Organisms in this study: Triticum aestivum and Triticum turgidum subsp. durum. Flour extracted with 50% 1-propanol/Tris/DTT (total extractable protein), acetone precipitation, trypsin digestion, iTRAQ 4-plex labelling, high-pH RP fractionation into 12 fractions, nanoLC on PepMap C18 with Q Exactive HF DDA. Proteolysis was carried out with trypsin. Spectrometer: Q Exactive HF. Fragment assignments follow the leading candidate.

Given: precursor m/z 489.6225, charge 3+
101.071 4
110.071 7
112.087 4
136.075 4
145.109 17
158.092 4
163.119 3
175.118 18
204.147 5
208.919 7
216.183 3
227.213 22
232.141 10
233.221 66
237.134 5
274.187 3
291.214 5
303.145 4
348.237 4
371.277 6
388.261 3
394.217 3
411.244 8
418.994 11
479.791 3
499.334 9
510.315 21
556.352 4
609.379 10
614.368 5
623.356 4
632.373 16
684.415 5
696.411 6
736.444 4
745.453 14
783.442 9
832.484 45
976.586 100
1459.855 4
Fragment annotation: y1 at 175.118, y2 at 274.187, y3 at 411.244, y4 at 510.315, y5 at 609.379, y6 at 696.411, y7 at 783.442, b2 at 371.277, b3 at 499.334, b4 at 556.352, b5 at 684.415, y1-NH3 at 158.092, y3-NH3 at 394.217, imm. Q at 101.071, imm. H at 110.071, imm. R-NH3 at 112.087, whole tag at 145.109
Interpretation: (itraq4)-ILQGQSSVVHVR
Probability: 99%
Could also be: -
PTMs: an iTRAQ 4-plex tag on the N-terminus
Formula: C61[13C]3H111N20[15N]O18
Bond coverage: 10 of 11
Order not fixed by the main ion series: I1-L2